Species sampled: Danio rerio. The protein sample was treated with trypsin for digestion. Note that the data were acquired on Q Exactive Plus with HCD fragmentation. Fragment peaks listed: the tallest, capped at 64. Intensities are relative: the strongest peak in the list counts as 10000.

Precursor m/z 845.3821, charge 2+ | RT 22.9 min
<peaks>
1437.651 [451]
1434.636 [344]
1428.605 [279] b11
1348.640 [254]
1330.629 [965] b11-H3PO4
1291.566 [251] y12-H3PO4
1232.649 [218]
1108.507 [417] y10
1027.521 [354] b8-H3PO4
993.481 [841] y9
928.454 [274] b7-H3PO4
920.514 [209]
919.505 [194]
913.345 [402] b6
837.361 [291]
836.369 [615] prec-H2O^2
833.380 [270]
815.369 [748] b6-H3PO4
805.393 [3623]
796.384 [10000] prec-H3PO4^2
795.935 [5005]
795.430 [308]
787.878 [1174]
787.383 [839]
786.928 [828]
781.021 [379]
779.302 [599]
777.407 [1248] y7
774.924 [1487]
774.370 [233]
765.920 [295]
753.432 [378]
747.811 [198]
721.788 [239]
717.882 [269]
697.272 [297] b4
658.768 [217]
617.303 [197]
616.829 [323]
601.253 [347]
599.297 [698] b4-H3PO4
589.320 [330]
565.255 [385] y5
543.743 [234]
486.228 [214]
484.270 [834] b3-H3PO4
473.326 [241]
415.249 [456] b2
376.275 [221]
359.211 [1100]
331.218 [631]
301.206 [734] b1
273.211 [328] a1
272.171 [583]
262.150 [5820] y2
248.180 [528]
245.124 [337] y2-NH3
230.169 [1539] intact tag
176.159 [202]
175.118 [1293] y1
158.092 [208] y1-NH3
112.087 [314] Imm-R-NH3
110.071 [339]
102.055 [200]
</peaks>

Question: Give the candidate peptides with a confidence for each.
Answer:
1. [TMT6plex]-ANS[Phospho]DTDLVTSDSR [0.99]

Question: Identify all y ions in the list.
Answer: y1, y2, y5, y7, y9 and y10.

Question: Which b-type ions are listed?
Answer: b1, b2, b4, b6 and b11.

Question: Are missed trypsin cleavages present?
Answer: Zero missed sites.